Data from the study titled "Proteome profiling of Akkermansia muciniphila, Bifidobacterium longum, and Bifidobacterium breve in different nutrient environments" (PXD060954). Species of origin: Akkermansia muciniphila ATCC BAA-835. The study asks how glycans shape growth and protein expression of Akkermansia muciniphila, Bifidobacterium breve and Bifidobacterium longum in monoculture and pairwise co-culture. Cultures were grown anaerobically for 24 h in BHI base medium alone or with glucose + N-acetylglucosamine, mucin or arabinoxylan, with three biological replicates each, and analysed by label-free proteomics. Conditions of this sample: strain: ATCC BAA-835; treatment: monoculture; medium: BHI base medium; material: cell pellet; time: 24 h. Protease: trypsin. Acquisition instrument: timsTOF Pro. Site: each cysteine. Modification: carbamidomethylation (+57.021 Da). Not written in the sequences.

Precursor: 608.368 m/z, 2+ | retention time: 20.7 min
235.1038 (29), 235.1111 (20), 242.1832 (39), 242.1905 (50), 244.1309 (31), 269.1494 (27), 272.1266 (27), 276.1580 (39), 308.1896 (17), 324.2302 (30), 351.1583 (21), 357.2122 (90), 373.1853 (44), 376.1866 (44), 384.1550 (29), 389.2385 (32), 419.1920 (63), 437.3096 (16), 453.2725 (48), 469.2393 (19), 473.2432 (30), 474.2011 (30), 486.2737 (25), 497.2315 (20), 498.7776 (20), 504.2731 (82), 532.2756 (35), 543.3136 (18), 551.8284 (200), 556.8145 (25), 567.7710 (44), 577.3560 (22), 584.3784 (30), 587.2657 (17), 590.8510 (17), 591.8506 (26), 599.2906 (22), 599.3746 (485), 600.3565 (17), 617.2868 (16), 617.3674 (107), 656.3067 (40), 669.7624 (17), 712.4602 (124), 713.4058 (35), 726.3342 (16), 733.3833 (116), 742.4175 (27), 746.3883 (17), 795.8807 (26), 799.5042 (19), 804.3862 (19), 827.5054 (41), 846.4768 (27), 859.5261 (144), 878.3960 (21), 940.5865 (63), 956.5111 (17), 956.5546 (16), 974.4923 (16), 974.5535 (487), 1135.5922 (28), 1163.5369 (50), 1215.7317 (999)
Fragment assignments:
276.1580 y2
389.2385 y3
599.3746 y5
712.4602 y6
859.5261 y7
974.5535 y8
551.8284 y9++
242.1832 b2
357.2122 b3
504.2731 b4
617.3674 b5
827.5054 b7
940.5865 b8
956.5546 y8-H2O
543.3136 y9-NH3++
486.2737 b4-H2O
799.5042 a7
1215.7317 prec
244.1309 internal-KD
324.2302 internal-LPL
376.1866 internal-DFL
437.3096 internal-LPLL
453.2725 internal-PLLE
Top hit: LKDFLPLLEK
Match confidence: 0.99
Mods: none; Formula: C59H98N12O15; Matched intensity: 73%; Bonds covered: 7 of 9; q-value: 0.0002; Protein: Chaperonin GroEL (groEL, B2UKV8); Protein positions: 229-238; Organism: Akkermansia muciniphila; Cleavage: one end was not made by the enzyme; Order not shown by the fragments: P6-L7, E9-K10